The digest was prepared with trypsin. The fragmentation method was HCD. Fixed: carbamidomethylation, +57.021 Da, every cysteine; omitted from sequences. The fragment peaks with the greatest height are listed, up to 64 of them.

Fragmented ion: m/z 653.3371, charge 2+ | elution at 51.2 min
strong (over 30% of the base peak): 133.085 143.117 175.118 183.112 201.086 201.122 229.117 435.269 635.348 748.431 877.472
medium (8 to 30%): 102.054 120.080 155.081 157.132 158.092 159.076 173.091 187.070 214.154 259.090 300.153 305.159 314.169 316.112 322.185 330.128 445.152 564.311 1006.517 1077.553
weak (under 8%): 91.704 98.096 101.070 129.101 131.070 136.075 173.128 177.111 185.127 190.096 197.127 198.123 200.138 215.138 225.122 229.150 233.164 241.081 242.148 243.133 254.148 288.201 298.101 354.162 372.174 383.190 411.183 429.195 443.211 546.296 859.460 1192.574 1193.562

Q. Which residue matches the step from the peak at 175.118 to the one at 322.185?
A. The step is 147.067; phenylalanine (F) has residue mass 147.068 and matches it.

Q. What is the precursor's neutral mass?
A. Taking the proton mass 1.00728 off the m/z and then multiplying by 2 gives 1304.660 Da.

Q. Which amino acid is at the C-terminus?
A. Arginine, symbol R.

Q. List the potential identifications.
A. IDAEELAEIFR
Reliability: 99%

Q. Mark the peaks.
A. 175.118 y1+, 322.185 y2+, 435.269 y3+, 564.311 y4+, 635.348 y5+, 748.431 y6+, 877.472 y7+, 1006.517 y8+, 1077.553 y9+, 1192.574 y10+, 229.117 b2+, 300.153 b3+, 429.195 b4+, 158.092 y1-NH3+, 305.159 y2-NH3+, 546.296 y4-H2O+, 859.460 y7-H2O+, 411.183 b4-H2O+, 201.122 a2+, 157.132 int. LA-CO, 159.076 int. DA-CO, 173.091 int. AE-CO, 185.127 int. LA, 187.070 int. DA, 201.086 int. AE, 215.138 int. EL-CO, 225.122 int. EL-H2O, 241.081 int. EE-H2O, 243.133 int. EL, 259.090 int. EE, 298.101 int. DAE-H2O, 314.169 int. ELA, 316.112 int. DAE, 330.128 int. AEE, 354.162 int. EEL-H2O, 372.174 int. EEL, 443.211 int. AEEL, 445.152 int. DAEE, 102.054 imm(E), 120.080 imm(F)

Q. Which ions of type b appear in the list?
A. b2, b3 and b4.

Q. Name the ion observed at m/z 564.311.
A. m/z 564.311 is labelled y4+, which refers to the last 4 residues (EIFR), charge 1+.

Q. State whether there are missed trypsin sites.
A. No missed sites.